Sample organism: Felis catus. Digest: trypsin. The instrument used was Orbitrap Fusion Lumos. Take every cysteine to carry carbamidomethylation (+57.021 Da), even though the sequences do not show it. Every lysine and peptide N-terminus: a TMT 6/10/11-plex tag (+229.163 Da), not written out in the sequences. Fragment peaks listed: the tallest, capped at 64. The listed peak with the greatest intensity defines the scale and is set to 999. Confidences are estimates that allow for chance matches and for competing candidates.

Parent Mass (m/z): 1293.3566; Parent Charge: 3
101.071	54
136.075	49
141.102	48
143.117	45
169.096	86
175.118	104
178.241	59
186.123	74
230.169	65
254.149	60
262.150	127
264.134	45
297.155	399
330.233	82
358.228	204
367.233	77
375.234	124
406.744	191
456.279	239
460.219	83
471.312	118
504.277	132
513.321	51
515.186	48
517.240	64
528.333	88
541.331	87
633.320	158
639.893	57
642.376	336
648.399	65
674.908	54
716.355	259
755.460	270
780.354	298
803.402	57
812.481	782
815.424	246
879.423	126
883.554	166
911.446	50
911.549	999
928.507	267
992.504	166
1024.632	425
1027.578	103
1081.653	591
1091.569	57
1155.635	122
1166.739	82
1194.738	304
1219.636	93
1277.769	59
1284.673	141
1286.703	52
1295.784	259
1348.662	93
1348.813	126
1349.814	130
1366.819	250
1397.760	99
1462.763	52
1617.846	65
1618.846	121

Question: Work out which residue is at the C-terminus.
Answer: Arginine (R)

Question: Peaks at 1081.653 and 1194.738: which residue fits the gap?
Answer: A gap of 113.085 fits leucine or isoleucine (L/I), residue mass 113.084.

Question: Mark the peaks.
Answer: y1 (175.118) | y2 (262.150) | y3 (375.234) | y4 (504.277) | y5 (633.320) | y6 (780.354) | y7 (879.423) | y8 (992.504) | y9 (1091.569) | y10 (1219.636) | y31(2+) (1618.846) | b1 (358.228) | b2 (471.312) | b3 (528.333) | b4 (642.376) | b5 (755.460) | b6 (812.481) | b7 (911.549) | b8 (1024.632) | b9 (1081.653) | b10 (1194.738) | b11 (1295.784) | b12 (1366.819) | y6-CH4SO (716.355) | y7-CH4SO (815.424) | y8-CH4SO (928.507) | y9-CH4SO (1027.578) | y10-CH4SO (1155.635) | y11-CH4SO (1284.673) | y12-CH4SO (1397.760) | y14-CH4SO (1617.846) | b11-H2O (1277.769) | b12-H2O (1348.813) | a1 (330.233) | a7 (883.554) | a10 (1166.739) | int(AP-CO) (141.102) | int(AP) (169.096) | int(PAQ) (297.155) | int(PAQY) (460.219) | int(PAQYG) (517.240) | imm. Q (101.071) | imm. Y (136.075) | tag ion (230.169) | b12-H2O M+1 (1349.814)

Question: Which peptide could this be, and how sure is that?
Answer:
#1 QLGNLGVLGITAPAQYGGSGLGYLEQVLVM(+15.99)EEISR (confidence 99%)